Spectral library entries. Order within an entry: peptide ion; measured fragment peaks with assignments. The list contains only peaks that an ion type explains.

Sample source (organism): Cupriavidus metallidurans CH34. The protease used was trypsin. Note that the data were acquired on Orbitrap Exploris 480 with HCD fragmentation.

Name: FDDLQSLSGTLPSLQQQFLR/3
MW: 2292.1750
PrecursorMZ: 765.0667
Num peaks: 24
167.0816 8 internal PS-H2O
173.1284 10 internal SL-CO
175.1188 27 y1
185.0922 12 internal PS
201.1233 13 internal SL
235.1070 6 a2
242.1506 6 internal LQ
263.1034 7 b2
288.2018 7 y2
378.1293 24 b3
435.2719 9 y3
463.2182 6 a4
491.2093 7 b4
558.8115 27 y9^2
563.3287 10 y4
619.2695 6 b5
691.3906 22 y5
802.4199 9 y6-NH3
819.4467 31 y6
932.5285 16 y7
1019.5617 27 y8
1046.4835 6 b10-H2O
1098.5951 8 y9-H2O
1116.6141 100 y9
ID confidence: confident

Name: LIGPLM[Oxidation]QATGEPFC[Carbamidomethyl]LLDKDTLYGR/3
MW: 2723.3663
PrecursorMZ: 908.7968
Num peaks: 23
199.1810 68 a2
227.1744 28 b2
232.1392 24 y2
268.1646 26 internal IGP
395.2062 21 y3
405.1599 18 internal PFC[Carbamidomethyl]
508.2806 16 y4
518.2430 20 internal PFC[Carbamidomethyl]L
609.3357 52 y5
724.3544 61 y6
790.3861 19 y13-H2O^2
799.4039 84 y13^2
799.9094 100 y13^2+i
852.4561 57 y7
892.4354 31 y15^2
942.9604 46 y16^2
967.4886 83 y8
978.4753 51 y17^2
1080.5695 48 y9
1127.5814 29 b11
1193.6449 37 y10
1353.6692 40 y11
1597.8025 60 y13
ID confidence: confident